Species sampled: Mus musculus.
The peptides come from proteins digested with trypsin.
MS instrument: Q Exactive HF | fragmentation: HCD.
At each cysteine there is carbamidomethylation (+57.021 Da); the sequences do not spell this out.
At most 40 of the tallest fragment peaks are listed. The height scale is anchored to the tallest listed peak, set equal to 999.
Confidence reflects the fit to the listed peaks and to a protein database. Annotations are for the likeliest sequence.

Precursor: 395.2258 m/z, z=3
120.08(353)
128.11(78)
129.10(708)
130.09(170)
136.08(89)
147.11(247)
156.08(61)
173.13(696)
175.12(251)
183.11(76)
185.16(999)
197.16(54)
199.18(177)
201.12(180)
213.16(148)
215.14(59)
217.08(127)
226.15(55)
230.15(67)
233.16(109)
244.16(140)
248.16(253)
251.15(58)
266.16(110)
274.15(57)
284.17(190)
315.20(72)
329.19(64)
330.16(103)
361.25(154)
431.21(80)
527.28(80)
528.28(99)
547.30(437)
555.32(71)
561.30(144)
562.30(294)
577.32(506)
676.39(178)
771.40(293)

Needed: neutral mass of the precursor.
1182.656 Da. Working: subtract the proton mass 1.00728 from the m/z, then multiply by 3.

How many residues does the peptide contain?
11 amino acid residues.

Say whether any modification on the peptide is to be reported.
No, nothing to report.

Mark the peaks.
185.16  a2
129.10  y1-H2O
771.40  y7
147.11  y1
284.17  y2
130.09  y1-NH3
213.16  b2
266.16  y2-H2O
527.28  y10-NH3++
555.32  y5

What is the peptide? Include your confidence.
LVTVSESALHK
Assignment confidence: high

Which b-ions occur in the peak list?
b2.

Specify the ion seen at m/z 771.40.
The peak at m/z 771.40 is the ion y7, which here means the last 7 residues (SESALHK), charge 1+.